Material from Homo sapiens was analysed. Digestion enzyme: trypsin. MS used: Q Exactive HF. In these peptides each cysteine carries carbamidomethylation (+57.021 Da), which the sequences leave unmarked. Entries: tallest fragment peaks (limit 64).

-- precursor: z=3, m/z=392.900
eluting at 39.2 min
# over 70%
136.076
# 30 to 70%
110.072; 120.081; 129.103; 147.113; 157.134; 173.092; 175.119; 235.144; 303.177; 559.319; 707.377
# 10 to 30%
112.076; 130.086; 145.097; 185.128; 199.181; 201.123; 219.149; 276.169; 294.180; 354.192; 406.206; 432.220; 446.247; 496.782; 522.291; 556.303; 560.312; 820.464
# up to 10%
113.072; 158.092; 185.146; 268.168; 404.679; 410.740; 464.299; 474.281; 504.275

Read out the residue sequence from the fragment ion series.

The precursor, m/z 392.900 with charge state 3+, has neutral mass 1175.678 Da.

The y series goes from the C-terminus, and its starting value is water plus a proton (19.018):
y1 175.119: +156.101 = R
y2 303.177: +128.058 = Q
y3 432.220: +129.043 = E
y4 560.312: +128.092 = K
y5 707.377: +147.065 = F
y6 820.464: +113.087 = L/I
End of the y ladder to MH+: 356.22 = a gap of unknown composition

That gives (356.22 Da)LFKEQR; these steps do not settle the rest. Read L as L or I.

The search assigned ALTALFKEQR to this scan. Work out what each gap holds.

ALTA accounts for the 356.22 gap (calc. 356.206).
Peptide mass: 1175.666 Da (calculated).

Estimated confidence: 90%
Peak identities: a2 = 157.13 | imm(F) = 120.08 | y5 = 707.38 | y1 = 175.12 | y2 = 303.18 | y4 = 560.31 | y6 = 820.46 | y3 = 432.22 | y5(2+) = 354.19 | b2 = 185.13 | y8(2+) = 496.78 | y1-17 = 158.09 | y6(2+) = 410.74 | b3-18 = 268.17